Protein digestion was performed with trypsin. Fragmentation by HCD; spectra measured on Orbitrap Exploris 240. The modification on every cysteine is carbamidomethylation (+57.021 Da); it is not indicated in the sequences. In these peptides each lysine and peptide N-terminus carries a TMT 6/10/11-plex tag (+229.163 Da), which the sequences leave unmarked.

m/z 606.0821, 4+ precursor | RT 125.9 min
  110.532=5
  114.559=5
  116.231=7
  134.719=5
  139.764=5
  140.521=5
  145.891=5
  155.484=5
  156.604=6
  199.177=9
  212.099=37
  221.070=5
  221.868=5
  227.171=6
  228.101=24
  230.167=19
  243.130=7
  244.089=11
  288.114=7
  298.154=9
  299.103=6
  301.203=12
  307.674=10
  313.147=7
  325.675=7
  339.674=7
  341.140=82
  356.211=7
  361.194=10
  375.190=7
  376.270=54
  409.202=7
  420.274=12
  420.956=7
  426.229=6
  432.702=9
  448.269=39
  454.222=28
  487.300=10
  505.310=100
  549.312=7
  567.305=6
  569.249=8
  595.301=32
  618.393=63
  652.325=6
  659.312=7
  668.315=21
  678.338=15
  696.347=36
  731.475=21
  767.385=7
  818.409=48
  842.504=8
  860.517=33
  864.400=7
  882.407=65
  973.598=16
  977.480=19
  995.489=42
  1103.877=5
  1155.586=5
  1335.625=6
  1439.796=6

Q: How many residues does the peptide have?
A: Its length is 17 residues.

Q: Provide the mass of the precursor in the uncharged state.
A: That works out to 2420.299 Da: (m/z − 1.00728) × 4.

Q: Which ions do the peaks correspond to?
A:
y2: 505.31
PNE internal: 341.14
b6: 882.41
y3: 618.39
y1: 376.27
b6-CH4SO: 818.41
b7: 995.49
b2: 448.27
PN internal: 212.10
b4: 696.35
y5: 860.52
b3: 595.30
LPNE internal: 454.22
y4: 731.48
cleaved tag: 230.17
b7-H2O: 977.48
y6: 973.60
b4-H2O: 678.34
b1: 301.20
a2: 420.27
NE internal: 244.09
y2-H2O: 487.30
LI-CO internal: 199.18
y5-H2O: 842.50
TAD internal: 288.11
EL internal: 243.13
b5: 767.39
b6-H2O: 864.40
ELI internal: 356.21
a3: 567.31
b10: 1335.63
LI internal: 227.17

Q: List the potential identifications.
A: AFM[+15.9949]TADLPNELIELLEK
Confidence: 0.99

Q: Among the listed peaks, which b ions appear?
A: b1, b2, b3, b4, b5, b6, b7 and b10.

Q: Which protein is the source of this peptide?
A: Clathrin heavy chain 1 (Cltc, Q68FD5), residues 994 to 1010; the same sequence is also encoded elsewhere (other genes: 1).

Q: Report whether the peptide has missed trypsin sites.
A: Zero.